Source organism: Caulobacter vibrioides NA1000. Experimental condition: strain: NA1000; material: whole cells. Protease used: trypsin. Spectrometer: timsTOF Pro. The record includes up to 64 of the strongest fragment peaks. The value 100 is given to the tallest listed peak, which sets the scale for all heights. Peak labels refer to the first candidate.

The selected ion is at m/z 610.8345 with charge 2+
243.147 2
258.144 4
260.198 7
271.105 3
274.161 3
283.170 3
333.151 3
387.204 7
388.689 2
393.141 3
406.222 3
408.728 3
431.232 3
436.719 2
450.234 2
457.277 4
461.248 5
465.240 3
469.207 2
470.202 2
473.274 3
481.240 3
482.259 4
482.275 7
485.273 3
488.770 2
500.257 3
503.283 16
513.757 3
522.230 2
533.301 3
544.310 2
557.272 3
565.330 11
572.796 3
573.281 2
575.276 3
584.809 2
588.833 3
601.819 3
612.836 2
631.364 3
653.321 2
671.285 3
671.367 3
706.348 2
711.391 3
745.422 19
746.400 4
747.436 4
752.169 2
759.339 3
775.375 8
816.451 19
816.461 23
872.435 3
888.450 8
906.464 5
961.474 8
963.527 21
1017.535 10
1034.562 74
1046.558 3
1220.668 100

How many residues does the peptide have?
It has 11 residues.

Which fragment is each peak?
260.20 [y2 +LK]; 503.28 [y4 +NE]; 745.42 [y6 +NK]; 816.46 [y7 +A]; 408.73 [y7++]; 963.53 [y8 +F]; 482.26 [y8++]; 1034.56 [y9 +A]; 258.14 [b3 +SVA]; 961.47 [b9]; 481.24 [b9++]; 485.27 [y4-H2O]; 1017.54 [y9-NH3]; 387.20 [b4-H2O]; 601.82 [parent-H2O++]; 1220.67 [parent]; 243.15 [int. NK]; 461.25 [int. FANK]

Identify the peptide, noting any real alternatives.
SVAFANKNELK
Confidence: very high, 99%